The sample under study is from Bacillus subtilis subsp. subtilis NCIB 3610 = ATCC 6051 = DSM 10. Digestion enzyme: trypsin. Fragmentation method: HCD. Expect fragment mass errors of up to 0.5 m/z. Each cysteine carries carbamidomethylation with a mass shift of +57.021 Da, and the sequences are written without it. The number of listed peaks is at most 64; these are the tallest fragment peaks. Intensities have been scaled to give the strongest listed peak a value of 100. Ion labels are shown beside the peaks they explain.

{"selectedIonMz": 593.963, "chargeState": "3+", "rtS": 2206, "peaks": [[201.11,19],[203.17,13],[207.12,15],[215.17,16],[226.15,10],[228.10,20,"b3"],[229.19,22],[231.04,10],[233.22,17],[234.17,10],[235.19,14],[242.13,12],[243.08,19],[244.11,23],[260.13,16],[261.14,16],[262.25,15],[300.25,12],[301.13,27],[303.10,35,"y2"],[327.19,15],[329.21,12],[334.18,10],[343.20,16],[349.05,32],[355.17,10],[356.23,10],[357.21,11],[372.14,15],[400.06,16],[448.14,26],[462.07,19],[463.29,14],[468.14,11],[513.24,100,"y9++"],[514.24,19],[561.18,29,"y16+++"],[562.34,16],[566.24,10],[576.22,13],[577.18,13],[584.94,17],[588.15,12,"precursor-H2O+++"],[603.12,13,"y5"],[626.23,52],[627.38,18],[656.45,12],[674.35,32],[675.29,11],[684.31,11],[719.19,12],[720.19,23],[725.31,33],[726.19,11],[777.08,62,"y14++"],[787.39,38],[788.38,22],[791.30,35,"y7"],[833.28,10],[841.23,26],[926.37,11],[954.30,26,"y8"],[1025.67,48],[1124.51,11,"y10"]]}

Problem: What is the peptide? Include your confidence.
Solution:
- VGADIEAVAYGMGQDKR	99%

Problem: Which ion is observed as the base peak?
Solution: m/z: 513.24 | Ion: y9++ | Description: the last 9 residues (AYGMGQDKR), charge 2+